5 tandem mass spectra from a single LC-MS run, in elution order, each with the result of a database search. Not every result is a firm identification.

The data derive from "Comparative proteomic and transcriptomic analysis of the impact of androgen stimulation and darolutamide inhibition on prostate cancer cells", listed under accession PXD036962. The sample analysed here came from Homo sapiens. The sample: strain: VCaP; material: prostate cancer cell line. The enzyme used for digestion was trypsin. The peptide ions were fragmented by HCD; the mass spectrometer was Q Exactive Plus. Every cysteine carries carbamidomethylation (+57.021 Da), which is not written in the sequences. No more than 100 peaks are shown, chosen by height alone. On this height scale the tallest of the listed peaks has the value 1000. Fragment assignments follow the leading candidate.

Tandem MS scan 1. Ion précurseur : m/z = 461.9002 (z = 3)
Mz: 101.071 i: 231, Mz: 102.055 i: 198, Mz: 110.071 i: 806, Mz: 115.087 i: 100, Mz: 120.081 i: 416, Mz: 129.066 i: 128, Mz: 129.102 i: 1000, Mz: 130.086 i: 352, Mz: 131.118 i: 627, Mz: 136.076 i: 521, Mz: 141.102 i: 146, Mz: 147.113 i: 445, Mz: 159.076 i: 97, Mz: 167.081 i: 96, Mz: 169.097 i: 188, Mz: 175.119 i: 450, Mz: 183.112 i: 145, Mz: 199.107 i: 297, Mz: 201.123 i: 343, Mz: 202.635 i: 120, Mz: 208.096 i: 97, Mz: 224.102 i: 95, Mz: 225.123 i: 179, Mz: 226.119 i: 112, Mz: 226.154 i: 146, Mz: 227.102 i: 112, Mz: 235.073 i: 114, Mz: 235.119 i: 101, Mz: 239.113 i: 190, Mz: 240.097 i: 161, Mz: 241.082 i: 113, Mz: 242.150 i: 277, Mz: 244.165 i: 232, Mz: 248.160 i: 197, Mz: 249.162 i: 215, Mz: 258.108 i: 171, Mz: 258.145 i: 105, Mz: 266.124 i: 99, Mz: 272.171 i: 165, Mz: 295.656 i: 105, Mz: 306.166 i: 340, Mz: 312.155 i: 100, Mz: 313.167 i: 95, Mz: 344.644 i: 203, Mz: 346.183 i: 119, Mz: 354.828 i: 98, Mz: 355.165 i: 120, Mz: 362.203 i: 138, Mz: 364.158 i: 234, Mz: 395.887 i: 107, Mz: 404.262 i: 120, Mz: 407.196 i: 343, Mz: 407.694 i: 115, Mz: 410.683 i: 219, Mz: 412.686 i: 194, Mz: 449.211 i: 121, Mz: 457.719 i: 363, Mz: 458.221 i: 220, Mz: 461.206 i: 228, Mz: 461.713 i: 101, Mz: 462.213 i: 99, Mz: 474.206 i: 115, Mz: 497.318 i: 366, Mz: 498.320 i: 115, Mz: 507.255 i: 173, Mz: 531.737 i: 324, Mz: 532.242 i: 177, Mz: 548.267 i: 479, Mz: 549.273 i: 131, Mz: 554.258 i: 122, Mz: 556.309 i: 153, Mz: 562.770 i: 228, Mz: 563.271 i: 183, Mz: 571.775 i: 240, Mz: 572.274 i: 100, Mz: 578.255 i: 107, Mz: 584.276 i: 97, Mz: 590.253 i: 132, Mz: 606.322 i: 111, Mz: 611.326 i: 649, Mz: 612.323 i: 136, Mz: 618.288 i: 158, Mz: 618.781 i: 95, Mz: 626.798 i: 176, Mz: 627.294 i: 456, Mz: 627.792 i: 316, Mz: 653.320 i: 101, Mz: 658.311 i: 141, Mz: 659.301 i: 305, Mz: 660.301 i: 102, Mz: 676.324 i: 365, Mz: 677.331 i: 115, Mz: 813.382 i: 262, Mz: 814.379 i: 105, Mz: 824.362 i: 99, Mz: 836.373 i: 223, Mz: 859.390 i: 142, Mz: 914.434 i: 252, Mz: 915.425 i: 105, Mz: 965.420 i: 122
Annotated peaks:
  147.11 y1
  248.16 y2
  362.20 y3
  548.27 y5
  676.32 y6
  813.38 y7
  407.20 y7 2+
  914.43 y8
  457.72 y8 2+
  507.26 y9 2+
  571.78 y10 2+
  242.15 b2
  129.10 y1-H2O
  130.09 y1-NH3
  266.12 y5-NH3 2+
  658.31 y6-H2O
  659.30 y6-NH3
  449.21 y8-NH3 2+
  562.77 y10-H2O 2+
  626.80 y11-H2O 2+
  627.29 y11-NH3 2+
  225.12 b2-NH3
  458.22 int QEVT
  101.07 imm Q
  102.06 imm E
  110.07 imm H
  407.69 y7 2+ 13C
  549.27 y5 13C
  563.27 y10-H2O 2+ 13C
  572.27 y10 2+ 13C
  627.79 y11-NH3 2+ 13C
  660.30 y6-NH3 13C
  677.33 y6 13C
  814.38 y7 13C
Possible identities: {"LQEVTHQGENTK": "99%"}

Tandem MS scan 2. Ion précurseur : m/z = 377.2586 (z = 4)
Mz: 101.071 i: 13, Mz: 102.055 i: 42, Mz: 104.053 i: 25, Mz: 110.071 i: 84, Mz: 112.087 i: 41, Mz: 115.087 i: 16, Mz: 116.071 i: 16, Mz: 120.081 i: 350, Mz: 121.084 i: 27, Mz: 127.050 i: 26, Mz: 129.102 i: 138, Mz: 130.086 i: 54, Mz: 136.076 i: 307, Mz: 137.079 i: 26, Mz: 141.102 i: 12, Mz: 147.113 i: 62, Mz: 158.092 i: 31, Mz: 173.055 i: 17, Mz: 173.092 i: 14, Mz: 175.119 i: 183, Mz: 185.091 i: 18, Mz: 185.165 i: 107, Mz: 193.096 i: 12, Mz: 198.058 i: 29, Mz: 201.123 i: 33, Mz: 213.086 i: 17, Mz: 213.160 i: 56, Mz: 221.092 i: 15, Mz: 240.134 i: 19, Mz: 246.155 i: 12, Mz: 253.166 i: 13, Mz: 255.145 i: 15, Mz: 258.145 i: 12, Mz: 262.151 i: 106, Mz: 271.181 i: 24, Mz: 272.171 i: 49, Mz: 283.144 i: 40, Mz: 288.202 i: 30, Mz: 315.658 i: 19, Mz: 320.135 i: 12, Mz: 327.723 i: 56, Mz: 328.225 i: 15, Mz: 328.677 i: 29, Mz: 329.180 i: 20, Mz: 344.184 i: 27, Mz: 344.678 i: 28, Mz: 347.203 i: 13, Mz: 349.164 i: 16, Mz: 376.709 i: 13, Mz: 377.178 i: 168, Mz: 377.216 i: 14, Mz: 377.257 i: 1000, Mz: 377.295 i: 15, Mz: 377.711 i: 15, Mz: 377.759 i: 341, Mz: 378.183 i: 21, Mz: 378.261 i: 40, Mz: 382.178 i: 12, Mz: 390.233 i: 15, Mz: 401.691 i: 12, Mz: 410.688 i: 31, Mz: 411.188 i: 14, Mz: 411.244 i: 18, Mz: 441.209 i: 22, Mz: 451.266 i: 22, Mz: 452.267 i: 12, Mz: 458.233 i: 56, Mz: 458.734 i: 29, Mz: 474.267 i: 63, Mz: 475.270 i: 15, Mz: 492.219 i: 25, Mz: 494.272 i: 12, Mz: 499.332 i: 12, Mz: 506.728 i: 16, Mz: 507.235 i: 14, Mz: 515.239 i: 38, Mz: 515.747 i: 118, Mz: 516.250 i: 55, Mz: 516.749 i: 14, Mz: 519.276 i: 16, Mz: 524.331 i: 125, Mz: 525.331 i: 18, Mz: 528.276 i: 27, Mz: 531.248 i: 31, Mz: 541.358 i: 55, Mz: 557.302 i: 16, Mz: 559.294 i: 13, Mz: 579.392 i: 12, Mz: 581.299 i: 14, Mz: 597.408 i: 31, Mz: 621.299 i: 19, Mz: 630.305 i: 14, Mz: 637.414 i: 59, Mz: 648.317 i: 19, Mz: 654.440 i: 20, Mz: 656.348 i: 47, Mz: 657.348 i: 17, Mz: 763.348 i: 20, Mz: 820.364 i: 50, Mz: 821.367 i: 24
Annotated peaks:
  175.12 y1
  288.20 y2
  541.36 y4
  271.18 y4 2+
  654.44 y5
  327.72 y5 2+
  213.16 b2
  158.09 y1-NH3
  524.33 y4-NH3
  637.41 y5-NH3
  185.17 a2
  377.26 precursor 4+
  112.09 imm R-NH3
  328.23 y5 2+ 13C
  525.33 y4-NH3 13C
Possible identities: {"VLRLLRTLRPLR": "98%"}

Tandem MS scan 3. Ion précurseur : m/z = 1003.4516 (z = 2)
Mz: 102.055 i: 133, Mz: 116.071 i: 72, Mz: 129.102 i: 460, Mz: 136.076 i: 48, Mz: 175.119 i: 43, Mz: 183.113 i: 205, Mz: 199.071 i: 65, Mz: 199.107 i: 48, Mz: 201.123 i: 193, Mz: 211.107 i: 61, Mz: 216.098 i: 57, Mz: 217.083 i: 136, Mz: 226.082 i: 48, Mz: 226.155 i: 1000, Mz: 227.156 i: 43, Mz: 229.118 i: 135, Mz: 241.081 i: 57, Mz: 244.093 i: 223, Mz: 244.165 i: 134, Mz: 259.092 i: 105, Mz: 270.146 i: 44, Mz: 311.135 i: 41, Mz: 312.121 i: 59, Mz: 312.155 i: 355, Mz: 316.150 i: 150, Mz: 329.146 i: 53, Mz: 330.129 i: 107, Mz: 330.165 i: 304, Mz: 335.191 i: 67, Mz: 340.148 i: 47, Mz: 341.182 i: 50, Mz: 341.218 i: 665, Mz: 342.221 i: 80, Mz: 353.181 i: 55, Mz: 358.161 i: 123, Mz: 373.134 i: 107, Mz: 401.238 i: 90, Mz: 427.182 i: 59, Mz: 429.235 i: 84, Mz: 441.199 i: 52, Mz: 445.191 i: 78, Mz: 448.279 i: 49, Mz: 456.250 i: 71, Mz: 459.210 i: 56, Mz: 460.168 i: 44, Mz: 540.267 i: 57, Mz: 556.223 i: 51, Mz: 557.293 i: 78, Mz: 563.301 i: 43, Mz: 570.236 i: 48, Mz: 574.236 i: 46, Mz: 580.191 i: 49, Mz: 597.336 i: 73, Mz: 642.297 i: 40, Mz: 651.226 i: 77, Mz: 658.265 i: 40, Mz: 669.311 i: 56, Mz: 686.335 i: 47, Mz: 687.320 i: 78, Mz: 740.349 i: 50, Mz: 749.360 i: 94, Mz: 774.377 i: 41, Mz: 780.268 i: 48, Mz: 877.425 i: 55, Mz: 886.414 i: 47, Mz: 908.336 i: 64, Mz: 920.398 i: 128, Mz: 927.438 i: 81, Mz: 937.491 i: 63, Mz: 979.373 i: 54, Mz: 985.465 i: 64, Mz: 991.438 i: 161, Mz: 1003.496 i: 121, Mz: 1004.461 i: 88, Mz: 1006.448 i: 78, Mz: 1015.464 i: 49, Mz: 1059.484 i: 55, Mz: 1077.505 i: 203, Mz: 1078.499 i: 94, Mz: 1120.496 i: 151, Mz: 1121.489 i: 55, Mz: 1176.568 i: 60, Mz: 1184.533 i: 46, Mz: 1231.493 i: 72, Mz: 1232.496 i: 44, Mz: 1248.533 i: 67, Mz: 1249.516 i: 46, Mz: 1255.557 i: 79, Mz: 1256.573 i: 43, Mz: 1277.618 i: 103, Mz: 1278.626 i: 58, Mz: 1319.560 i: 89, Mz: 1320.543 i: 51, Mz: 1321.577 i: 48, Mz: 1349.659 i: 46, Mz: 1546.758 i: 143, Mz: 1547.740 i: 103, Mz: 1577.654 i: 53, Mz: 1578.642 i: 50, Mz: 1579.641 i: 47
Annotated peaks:
  116.07 y1
  244.17 y2
  341.22 y3
  456.25 y4
  557.29 y5
  686.34 y6
  920.40 y8
  991.44 y9
  1120.50 y10
  1248.53 y11
  1319.56 y12
  1577.65 y14
  201.12 b2
  330.17 b3
  429.24 b4
  687.32 b6
  886.41 b8
  1015.46 b9
  1320.54 b12
  226.16 y2-H2O
  927.44 y9-CH4SO
  1231.49 y11-NH3
  183.11 b2-H2O
  312.16 b3-H2O
  540.27 b5-H2O
  669.31 b6-H2O
  740.35 b7-H2O
  401.24 a4
  311.14 int EAQ-H2O
  312.12 int EEA-H2O
  316.15 int SEV
  329.15 int EAQ
  330.13 int EEA
  340.15 int EVE-H2O
  341.18 int DPK
  358.16 int EVE
  445.19 int SEVE
  102.06 imm E
  227.16 y2-H2O 13C
  342.22 y3 13C
  1232.50 y11-NH3 13C
Possible identities: {"LSEVEEAQEASM[+15.9949]ETDPKP": "99%"}

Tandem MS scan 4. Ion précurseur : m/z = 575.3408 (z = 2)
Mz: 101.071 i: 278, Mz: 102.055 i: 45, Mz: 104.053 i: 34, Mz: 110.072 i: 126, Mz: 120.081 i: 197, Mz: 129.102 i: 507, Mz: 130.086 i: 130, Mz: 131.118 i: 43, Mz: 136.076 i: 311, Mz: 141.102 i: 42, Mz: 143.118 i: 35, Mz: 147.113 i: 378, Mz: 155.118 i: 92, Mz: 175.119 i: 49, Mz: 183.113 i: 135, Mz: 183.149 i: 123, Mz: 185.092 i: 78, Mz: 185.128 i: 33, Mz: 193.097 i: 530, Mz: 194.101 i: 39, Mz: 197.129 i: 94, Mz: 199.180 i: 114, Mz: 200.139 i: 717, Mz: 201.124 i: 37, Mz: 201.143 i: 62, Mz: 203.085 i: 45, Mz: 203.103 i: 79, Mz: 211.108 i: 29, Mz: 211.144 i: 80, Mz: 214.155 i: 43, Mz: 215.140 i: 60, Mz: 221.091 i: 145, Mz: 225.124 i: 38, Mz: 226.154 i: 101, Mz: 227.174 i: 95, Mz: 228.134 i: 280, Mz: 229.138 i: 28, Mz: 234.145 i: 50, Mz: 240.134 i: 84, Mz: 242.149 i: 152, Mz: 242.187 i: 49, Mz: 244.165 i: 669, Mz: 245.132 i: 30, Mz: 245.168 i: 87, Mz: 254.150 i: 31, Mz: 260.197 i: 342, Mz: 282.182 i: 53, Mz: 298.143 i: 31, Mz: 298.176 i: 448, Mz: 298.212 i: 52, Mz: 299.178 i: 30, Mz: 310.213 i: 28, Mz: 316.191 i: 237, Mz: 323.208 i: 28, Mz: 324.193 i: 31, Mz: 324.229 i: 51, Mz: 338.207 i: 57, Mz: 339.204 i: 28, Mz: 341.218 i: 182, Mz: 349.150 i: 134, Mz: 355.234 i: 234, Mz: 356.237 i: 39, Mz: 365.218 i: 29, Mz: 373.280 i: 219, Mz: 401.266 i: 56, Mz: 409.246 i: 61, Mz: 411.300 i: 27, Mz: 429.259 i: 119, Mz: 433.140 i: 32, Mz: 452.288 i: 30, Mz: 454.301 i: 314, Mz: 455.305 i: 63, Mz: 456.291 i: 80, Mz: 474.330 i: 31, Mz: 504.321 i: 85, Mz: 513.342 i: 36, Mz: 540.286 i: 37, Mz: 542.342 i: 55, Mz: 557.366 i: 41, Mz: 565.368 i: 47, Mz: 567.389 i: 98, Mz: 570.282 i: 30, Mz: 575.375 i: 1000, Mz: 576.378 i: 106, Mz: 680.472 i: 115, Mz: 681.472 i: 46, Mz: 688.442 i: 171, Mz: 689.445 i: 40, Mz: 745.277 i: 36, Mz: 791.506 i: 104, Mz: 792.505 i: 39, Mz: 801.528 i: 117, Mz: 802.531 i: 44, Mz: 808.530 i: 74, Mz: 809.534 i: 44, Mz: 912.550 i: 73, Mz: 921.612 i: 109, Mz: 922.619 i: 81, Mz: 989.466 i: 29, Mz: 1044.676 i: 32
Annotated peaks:
  147.11 y1
  260.20 y2
  373.28 y3
  504.32 y4
  688.44 y6
  801.53 y7
  401.27 y7 2+
  221.09 b2
  349.15 b3
  129.10 y1-H2O
  130.09 y1-NH3
  242.19 y2-H2O
  912.55 y8-NH3
  193.10 a2
  298.21 int LLA
  355.23 int QLL
  101.07 imm Q
  104.05 imm M
  136.08 imm Y
  194.10 a2 13C
  356.24 int QLL 13C
  689.45 y6 13C
  802.53 y7 13C
Possible identities: {"GYQLLAMLLK": "99%"}
Likely interfering peptide: NLLQLLPIPK/2 at m/z 574.88, with b2 228.13, y2 244.17, b3 341.22, y4 454.30, y5 567.39, y6 680.47, y7 808.53, y8 921.61

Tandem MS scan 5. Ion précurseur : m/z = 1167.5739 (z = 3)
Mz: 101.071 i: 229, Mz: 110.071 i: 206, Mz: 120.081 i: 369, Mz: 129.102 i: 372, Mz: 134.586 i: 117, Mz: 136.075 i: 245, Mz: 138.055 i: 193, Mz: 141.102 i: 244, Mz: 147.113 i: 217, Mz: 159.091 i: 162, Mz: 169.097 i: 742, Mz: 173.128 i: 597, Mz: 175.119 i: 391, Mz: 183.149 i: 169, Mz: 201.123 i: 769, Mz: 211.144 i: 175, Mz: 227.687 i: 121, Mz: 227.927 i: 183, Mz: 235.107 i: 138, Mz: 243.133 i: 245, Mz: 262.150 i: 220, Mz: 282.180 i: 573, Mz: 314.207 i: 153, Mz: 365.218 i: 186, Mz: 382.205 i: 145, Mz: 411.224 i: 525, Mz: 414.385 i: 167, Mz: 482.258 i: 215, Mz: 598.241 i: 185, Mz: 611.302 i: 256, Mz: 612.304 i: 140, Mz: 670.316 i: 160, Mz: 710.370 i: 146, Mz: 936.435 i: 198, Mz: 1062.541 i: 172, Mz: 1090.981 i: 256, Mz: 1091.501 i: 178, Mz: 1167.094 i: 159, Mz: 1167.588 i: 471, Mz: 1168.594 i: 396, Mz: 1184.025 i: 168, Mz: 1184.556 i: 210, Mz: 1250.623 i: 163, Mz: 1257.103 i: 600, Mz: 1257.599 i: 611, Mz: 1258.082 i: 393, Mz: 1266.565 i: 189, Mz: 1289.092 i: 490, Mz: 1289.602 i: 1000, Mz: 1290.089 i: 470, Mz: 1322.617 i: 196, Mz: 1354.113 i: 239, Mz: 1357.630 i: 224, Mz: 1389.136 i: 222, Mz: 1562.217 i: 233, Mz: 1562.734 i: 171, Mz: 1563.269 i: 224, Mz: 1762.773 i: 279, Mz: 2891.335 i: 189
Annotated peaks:
  175.12 y1
  1266.57 y10
  1762.77 y15
  1090.98 y19 2+
  1184.03 y20 2+
  1289.09 y22 2+
  1389.14 y24 2+
  201.12 b2
  314.21 b3
  1257.10 y22-CH4SO 2+
  173.13 a2
  282.18 int LPA
  411.22 int PALE
  482.26 int PALEA
  611.30 int PALEAE
  101.07 imm Q
  110.07 imm H
  120.08 imm F
  136.08 imm Y
  159.09 imm W
  612.30 int PALEAE 13C
  1257.60 y22-CH4SO 2+ 13C
  1289.60 y22 2+ 13C
Possible identities: {"SLLPALEAEPLWATVFGSQSHHEVTM[+15.9949]SYPMR": "70%", "SLLPALEAEPLWATVFGSQSHHEVTMSYPM[+15.9949]R": "20%"}